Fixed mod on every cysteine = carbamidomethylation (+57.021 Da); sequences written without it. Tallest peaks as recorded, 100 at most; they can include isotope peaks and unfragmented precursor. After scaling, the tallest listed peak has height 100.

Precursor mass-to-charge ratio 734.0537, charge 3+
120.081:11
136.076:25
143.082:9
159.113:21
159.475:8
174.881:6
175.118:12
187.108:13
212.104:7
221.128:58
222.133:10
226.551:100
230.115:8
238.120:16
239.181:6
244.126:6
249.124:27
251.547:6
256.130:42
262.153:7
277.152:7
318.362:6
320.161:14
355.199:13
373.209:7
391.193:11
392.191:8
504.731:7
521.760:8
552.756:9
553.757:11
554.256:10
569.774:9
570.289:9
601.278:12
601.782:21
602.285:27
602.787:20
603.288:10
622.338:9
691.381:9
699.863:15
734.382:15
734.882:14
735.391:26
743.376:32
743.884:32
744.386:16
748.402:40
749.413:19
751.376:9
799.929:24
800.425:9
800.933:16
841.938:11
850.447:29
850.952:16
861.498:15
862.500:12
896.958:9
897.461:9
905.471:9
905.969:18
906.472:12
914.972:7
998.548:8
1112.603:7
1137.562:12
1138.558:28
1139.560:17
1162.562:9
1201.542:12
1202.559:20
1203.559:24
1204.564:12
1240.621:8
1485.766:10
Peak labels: imm. F at 120.081; a2 at 159.113; y1 at 175.118; b2 at 187.108; TGA-H2O internal at 212.104; TGA internal at 230.115; b3-H2O at 256.130; b4-H2O at 355.199; b4 at 373.209; y6 at 691.381; y14++ at 699.863; y15++ at 743.376; y15++ M+1 at 743.884; y15++ M+2 at 744.386; y7 at 748.402; y16++ at 799.929; y16++ M+1 at 800.425; y16++ M+2 at 800.933; y17-NH3++ at 841.938; y17++ at 850.447; y17++ M+1 at 850.952; y8 at 861.498; y8 M+1 at 862.500; y18-H2O++ at 905.471; y18-NH3++ at 905.969; y18-NH3++ M+1 at 906.472; y9 at 998.548; y10 at 1112.603; y15 at 1485.766
Rank 1: VSSVQTISGTGANHLGAAFLNR, probability 99%
Calculated monoisotopic mass: 2199.1396 Da
Backbone bonds with an ion: 12 of 21
Precursor neutral mass: 2199.139 Da
Order not fixed by the main ion series: V1-S2, S3-V4, G9-A12, A17-N21

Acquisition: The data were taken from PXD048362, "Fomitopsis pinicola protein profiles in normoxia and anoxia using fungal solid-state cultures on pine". The material is from Fomitopsis pinicola. The protease used was trypsin. Measured on Orbitrap Exploris 480.